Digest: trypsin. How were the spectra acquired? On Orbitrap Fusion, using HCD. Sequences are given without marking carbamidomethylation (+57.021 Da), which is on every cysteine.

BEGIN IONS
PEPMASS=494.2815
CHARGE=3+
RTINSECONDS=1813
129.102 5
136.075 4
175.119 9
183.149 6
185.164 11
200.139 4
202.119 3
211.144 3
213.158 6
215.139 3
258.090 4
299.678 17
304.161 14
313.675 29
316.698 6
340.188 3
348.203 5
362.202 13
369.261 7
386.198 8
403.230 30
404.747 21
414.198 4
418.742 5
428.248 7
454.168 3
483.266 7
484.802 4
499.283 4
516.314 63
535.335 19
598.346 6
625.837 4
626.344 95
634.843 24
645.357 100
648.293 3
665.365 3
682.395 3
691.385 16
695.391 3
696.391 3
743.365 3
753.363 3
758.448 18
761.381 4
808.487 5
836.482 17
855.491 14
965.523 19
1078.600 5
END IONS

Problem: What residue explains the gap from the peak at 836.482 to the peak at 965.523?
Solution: The gap is 129.041, which matches glutamate (E), residue mass 129.043.

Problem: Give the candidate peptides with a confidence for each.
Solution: VIRPCPLELVER - 99%

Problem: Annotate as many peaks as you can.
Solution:
- y1, 175.119
- internal PL-28, 183.149
- a2, 185.164
- y3^2+, 202.119
- internal PL, 211.144
- b2, 213.158
- internal PC, 258.090
- y2, 304.161
- b5^2+, 313.675
- internal PLE, 340.188
- b6^2+, 362.202
- b3, 369.261
- y3, 403.230
- b7^2+, 418.742
- y7^2+, 428.248
- b8^2+, 483.266
- y4-17, 499.283
- y4, 516.314
- a5, 598.346
- y10-18^2+, 625.837
- b5, 626.344
- y10^2+, 634.843
- y5, 645.357
- y11^2+, 691.385
- a7, 808.487
- b7, 836.482
- y7, 855.491
- b8, 965.523
- b9, 1078.600

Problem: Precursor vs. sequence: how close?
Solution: theoretical_mz=494.2817; error=-0.3 ppm.

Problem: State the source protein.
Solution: 1-deoxy-D-xylulose-5-phosphate synthase (dxs, A0A0D8FYS9), residues 537 to 548.

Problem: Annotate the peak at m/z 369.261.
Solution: At m/z 369.261: b3, corresponding to the first 3 residues (VIR), charge 1+.